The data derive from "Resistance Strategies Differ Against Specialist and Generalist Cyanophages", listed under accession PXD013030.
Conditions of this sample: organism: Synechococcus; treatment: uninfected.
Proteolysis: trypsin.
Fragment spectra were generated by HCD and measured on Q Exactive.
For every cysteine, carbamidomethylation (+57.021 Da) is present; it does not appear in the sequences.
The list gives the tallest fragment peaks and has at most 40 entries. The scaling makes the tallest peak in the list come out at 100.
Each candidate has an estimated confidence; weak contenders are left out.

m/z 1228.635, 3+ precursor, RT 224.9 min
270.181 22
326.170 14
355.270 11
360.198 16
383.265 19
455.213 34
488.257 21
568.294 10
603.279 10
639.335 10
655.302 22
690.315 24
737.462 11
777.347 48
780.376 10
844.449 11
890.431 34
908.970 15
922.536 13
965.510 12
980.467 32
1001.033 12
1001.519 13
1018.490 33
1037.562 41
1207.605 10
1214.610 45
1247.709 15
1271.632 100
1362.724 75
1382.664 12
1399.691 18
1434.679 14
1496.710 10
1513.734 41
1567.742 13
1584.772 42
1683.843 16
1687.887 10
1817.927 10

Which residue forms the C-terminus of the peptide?
Arginine, symbol R.

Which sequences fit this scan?
LGVLPGSLNADPLDPEVELAVANQGPVQLSSDQGQR
Estimated confidence: 0.99

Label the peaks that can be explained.
270.181 b3, 326.170 DPL internal, 355.270 a4, 360.198 y3, 383.265 b4, 455.213 LDPE internal, 488.257 y4, 568.294 PEVEL internal, 603.279 y5, 639.335 PEVELA internal, 690.315 y6, 737.462 b8, 777.347 y7, 890.431 y8, 922.536 b10, 1018.490 y9, 1037.562 b11, 1214.610 y11, 1271.632 y12, 1362.724 b14, 1382.664 y13-17, 1399.691 y13, 1496.710 y14-17, 1513.734 y14, 1567.742 y15-17, 1584.772 y15, 1683.843 y16, 1687.887 b17